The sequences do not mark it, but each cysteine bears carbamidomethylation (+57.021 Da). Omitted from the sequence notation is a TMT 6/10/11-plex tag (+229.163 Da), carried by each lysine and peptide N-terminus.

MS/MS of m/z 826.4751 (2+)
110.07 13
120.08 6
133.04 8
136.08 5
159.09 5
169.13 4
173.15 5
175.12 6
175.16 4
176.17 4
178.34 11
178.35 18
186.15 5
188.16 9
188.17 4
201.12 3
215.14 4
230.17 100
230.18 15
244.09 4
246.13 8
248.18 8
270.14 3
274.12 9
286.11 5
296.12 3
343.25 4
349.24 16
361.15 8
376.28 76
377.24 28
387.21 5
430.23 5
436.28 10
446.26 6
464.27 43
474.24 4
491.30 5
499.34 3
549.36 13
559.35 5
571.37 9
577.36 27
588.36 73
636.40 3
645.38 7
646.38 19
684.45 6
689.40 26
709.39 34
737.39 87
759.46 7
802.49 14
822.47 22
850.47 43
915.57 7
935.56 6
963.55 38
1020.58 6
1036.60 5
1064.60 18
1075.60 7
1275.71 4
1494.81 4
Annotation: y1 +K at 376.28; y2 +D at 491.30; y3 +P at 588.36; y4 +T at 689.40; y5 +L at 802.49; y6 +I at 915.57; y7 +C at 1075.60; y9 +SL at 1275.71; b1 +F at 377.24; b2 +S at 464.27; b3 +L at 577.36; b4 +C at 737.39; b5 +I at 850.47; b6 +L at 963.55; b7 +T at 1064.60; b2-H2O at 446.26; b3-H2O at 559.35; a1 at 349.24; a2 at 436.28; a3 at 549.36; a4 at 709.39; a5 at 822.47; a6 at 935.56; a7 at 1036.60; internal SL at 201.12; internal LT at 215.14; internal LC-CO at 246.13; internal LC at 274.12; internal SLC at 361.15; internal LCI at 387.21; internal SLCI at 474.24; imm. F at 120.08; imm. C(cam) at 133.04; intact tag at 230.17
First choice: FSLCILTPDK
Estimated confidence: 99%
Mods: only the fixed ones
Theoretical neutral mass: 1650.9421 Da
Precursor mass error: -3.9 ppm
Cleavages seen: 9 of 9
Measured neutral mass: 1650.936 Da
Stretches of unproven order: none

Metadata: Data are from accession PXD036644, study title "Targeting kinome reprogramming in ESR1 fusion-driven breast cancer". The study's record names Homo sapiens and Mus musculus. Digestion was done with trypsin. Run on LTQ Orbitrap, fragmented with HCD.